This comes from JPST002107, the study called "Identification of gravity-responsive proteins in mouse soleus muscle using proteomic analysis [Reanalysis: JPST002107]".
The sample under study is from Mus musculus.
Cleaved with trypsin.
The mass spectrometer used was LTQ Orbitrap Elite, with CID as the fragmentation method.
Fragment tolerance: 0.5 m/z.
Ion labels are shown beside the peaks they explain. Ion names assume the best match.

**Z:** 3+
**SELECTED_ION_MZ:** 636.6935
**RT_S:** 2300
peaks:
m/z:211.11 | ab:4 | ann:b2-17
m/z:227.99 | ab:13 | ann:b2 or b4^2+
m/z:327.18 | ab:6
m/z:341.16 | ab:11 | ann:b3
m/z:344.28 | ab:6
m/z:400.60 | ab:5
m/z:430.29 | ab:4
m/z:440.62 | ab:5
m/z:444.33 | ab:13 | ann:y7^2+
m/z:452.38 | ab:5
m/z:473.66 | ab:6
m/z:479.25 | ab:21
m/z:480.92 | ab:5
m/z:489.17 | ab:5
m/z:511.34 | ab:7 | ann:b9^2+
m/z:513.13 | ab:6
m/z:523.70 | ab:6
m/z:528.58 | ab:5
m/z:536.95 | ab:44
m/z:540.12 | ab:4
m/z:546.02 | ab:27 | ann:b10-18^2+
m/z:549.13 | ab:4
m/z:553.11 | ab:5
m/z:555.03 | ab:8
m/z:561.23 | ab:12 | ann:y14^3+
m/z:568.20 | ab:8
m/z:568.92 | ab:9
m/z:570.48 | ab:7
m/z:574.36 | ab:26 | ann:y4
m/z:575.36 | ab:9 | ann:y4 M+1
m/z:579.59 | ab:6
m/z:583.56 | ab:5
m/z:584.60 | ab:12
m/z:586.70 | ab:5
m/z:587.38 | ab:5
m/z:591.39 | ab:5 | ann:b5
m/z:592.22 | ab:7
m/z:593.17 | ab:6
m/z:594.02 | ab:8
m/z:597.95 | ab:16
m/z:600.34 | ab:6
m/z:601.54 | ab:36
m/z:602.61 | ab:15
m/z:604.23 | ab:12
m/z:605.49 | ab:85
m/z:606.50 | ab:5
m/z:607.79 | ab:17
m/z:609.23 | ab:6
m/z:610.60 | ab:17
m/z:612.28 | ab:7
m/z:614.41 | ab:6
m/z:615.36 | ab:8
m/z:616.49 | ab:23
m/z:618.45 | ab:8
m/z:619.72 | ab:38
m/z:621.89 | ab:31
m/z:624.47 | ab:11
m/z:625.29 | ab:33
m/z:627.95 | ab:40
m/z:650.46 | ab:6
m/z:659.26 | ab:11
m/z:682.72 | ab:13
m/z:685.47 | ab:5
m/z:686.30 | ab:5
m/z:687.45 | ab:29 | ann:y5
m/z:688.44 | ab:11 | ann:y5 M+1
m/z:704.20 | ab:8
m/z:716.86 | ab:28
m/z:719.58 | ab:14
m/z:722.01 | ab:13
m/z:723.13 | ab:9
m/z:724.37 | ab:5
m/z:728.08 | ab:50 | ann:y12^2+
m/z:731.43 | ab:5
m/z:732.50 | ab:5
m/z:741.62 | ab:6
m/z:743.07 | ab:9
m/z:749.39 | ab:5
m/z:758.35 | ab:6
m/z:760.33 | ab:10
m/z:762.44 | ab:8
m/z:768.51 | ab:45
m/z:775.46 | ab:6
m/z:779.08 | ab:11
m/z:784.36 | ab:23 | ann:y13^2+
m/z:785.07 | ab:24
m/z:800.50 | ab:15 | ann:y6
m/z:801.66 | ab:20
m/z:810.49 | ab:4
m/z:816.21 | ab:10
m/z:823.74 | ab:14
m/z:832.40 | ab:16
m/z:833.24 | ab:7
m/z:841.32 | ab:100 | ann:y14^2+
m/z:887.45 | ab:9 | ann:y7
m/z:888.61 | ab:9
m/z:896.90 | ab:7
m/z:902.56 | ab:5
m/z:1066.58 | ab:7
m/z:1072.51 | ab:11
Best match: VQLLHSQNTSLINQK[Carbamidomethyl]K [65%]; or VQLLHSQNTSLINQKK[Carbamidomethyl] [5%]
Too few site-determining ions to place the modification firmly.
Measured neutral mass: 1907.059 Da